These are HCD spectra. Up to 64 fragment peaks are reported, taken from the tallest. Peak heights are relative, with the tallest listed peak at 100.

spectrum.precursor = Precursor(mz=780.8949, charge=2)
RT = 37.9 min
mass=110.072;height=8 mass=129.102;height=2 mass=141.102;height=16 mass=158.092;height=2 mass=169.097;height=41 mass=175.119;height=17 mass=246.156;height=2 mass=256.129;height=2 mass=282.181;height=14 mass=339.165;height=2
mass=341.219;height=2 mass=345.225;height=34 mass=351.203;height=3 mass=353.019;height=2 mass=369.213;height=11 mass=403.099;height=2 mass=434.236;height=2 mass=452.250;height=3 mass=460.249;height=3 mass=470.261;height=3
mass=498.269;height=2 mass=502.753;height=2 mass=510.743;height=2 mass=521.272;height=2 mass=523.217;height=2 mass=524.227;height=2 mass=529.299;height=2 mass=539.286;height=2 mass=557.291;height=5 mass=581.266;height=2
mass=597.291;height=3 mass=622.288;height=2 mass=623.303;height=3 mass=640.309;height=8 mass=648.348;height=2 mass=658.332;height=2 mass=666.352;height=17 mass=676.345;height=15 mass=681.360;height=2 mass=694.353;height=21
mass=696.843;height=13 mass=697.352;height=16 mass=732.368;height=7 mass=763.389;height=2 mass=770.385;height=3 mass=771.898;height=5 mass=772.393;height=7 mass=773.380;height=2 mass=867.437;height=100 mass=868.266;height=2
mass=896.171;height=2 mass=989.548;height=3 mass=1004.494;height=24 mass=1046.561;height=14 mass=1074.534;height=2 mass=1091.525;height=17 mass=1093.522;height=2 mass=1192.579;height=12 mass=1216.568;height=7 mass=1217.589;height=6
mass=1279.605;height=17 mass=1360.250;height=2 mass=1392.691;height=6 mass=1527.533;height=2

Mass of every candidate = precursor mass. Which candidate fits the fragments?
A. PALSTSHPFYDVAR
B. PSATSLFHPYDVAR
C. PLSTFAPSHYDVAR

Final answer: A, PALSTSHPFYDVAR. How many b and y ions match? 22 for A, 12 for B and 8 for C.

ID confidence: very strong
Peak labels:
110.072  H immonium
141.102  a2
158.092  y1-NH3
169.097  b2
175.119  y1
246.156  y2
282.181  b3
341.219  a4
345.225  y3
351.203  b4-H2O
369.213  b4
452.250  b5-H2O
460.249  y4
470.261  b5
502.753  y8 2+
523.217  int PFYD
529.299  a6
539.286  b6-H2O
557.291  b6
622.288  int PFYDV
640.309  y11 2+
666.352  a7
676.345  b7-H2O
694.353  b7
696.843  y12 2+
732.368  y13 2+
770.385  y6
771.898  precursor-H2O 2+
772.393  precursor-H2O 2+ isotope
867.437  y7
1004.494  y8
1091.525  y9
1192.579  y10
1216.568  b11
1279.605  y11
1392.691  y12